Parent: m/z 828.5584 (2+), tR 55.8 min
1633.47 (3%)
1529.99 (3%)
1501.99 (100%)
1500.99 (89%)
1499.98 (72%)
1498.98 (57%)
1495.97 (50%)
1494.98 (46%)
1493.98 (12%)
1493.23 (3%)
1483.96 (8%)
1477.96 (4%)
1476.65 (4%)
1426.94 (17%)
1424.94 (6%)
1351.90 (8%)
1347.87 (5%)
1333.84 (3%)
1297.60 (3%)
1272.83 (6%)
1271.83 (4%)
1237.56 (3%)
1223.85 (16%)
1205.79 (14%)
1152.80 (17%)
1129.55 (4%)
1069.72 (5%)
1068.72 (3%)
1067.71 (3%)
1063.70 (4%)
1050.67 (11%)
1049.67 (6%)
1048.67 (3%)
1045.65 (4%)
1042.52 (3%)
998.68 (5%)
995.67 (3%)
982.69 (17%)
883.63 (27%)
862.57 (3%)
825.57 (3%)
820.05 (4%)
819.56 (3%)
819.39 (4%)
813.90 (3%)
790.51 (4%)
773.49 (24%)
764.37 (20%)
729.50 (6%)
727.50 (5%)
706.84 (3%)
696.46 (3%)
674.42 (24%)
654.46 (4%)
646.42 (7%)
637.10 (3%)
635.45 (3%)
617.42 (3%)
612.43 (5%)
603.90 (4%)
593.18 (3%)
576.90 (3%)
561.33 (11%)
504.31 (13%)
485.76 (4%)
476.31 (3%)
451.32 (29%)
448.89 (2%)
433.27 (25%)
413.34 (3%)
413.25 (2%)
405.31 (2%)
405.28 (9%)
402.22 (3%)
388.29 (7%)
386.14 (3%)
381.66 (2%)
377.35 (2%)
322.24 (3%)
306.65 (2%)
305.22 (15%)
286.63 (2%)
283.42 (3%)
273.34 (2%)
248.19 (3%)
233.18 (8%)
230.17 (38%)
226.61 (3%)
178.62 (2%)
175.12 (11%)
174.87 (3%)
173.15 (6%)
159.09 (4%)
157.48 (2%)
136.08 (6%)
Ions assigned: y1 = 451.32 | y2 = 883.63 | b1 = 433.27 | b4 = 674.42 | b5 = 773.49 | y5 = 1152.80 | y3 = 982.69 | y6 = 1223.85 | whole tag = 305.22 | b6 = 1205.79 | b2 = 504.31 | b3 = 561.33 | a1 = 405.28 | a4 = 646.42 | y6++ = 612.43 | p-NH3++ = 820.05 | p-H2O++ = 819.56 | a2 = 476.31 | y5++ = 576.90
Rank 1: [TMTpro]-QAGLVK[TMTpro]K[TMTpro]
Estimated probability: 98%
Competing matches: -
PTMs: a TMTpro tag on the N-terminus, a TMTpro tag on K6 and a TMTpro tag on K7
Formula: C57[13C]21H137N13[15N]6O18
Precursor error: +6.4 ppm
Explained intensity: 26%
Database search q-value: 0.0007
Precursor neutral mass: 1655.102 Da
Order not shown by the fragments: none

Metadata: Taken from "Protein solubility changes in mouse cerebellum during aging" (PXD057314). The biological material was derived from Mus musculus. Tissue fractions separated on short gels, in-gel trypsin digestion, TMT 18-plex labelling, pooling, basic pH RP offline fractionation, then nano C18 RP LC-MS/MS (90 min) on Orbitrap Exploris 480 in data-dependent HCD mode. Sample conditions: run type: fraction series; material: cerebellum; fraction: 30. Proteolysis was carried out with trypsin. Spectra from Orbitrap Exploris 480, fragmentation method HCD.